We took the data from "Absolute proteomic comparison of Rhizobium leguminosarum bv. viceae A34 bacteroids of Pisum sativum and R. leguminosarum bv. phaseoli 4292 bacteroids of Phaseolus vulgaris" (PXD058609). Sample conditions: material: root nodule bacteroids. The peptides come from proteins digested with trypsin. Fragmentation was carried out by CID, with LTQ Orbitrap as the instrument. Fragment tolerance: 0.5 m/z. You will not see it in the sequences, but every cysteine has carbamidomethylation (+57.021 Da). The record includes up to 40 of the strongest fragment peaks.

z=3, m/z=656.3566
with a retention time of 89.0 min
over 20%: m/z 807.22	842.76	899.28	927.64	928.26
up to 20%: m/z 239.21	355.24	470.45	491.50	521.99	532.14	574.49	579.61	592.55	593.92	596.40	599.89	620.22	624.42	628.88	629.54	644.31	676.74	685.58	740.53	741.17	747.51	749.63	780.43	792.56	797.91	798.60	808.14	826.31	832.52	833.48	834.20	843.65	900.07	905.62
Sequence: LGLADQLVDHIEATVSSAK (confidence 0.99)
Mods: none | Elemental formula: C85H143N23O30 | Calculated monoisotopic mass: 1966.0371 Da | Bonds covered: 9 of 18 | Neutral mass: 1966.048 Da | Order taken from the database: V8-D9, I11-K19
Peak identities: 355.24 -> b4 | 470.45 -> b5 | 521.99 -> y10++ | 579.61 -> y11++ or b11-H2O++ | 599.89 -> y17+++ | 628.88 -> y12++ | 685.58 -> y13++ | 749.63 -> y14++ | 792.56 -> y8 or b8-H2O | 807.22 -> y15++ | 842.76 -> y16++ | 899.28 -> y17++ | 905.62 -> y9 | 927.64 -> y18++